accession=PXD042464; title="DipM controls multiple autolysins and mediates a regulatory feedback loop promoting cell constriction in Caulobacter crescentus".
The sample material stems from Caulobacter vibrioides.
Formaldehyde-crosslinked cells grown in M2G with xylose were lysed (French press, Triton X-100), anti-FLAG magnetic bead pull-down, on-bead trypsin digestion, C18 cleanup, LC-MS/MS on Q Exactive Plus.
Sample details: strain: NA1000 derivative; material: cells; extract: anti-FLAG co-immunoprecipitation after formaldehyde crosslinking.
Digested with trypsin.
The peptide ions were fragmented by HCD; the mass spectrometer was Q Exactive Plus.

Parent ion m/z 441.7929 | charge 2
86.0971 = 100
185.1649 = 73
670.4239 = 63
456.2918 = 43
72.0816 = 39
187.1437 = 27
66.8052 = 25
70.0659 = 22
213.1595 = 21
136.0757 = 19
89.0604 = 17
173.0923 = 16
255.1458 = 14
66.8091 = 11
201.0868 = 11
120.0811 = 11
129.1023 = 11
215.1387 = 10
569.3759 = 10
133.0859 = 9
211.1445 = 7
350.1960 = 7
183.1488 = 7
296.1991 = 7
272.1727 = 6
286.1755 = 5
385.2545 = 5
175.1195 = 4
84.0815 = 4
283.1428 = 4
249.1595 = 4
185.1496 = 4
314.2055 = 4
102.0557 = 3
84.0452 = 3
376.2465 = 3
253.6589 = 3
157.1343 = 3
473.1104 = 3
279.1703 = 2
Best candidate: LVTIALPR (very high)
Modified residues: none
Molecular formula: C41H75N11O10
Theoretical neutral mass: 881.5698 Da
Bond coverage: 6 of 7
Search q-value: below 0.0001
Protein: Large ribosomal subunit protein uL5 (rplE, B8H4E6)
Protein's organism: Caulobacter vibrioides
Labelled peaks:
86.0971 = 100 (Imm-L/I)
185.1649 = 73 (a(2))
670.4239 = 63 (y(6))
456.2918 = 43 (y(4))
72.0816 = 39 (Imm-V)
187.1437 = 27 (int TI-CO)
66.8052 = 25 (n/a)
70.0659 = 22 (Imm-P)
213.1595 = 21 (b(2))
136.0757 = 19 (n/a)
89.0604 = 17 (n/a)
173.0923 = 16 (n/a)
255.1458 = 14 (y(2)-NH3)
66.8091 = 11 (n/a)
201.0868 = 11 (n/a)
120.0811 = 11 (n/a)
129.1023 = 11 (n/a)
215.1387 = 10 (int TI)
569.3759 = 10 (y(5))
133.0859 = 9 (n/a)
211.1445 = 7 (int LP)
350.1960 = 7 (n/a)
183.1488 = 7 (int LP-CO)
296.1991 = 7 (b(3)-H2O)
272.1727 = 6 (y(2))
286.1755 = 5 (int TIA)
385.2545 = 5 (y(3))
175.1195 = 4 (y(1))
84.0815 = 4 (n/a)
283.1428 = 4 (n/a)
249.1595 = 4 (n/a)
185.1496 = 4 (n/a)
314.2055 = 4 (b(3))
102.0557 = 3 (n/a)
84.0452 = 3 (n/a)
376.2465 = 3 (y(7)-H2O++)
253.6589 = 3 (n/a)
157.1343 = 3 (n/a)
473.1104 = 3 (n/a)
279.1703 = 2 (n/a)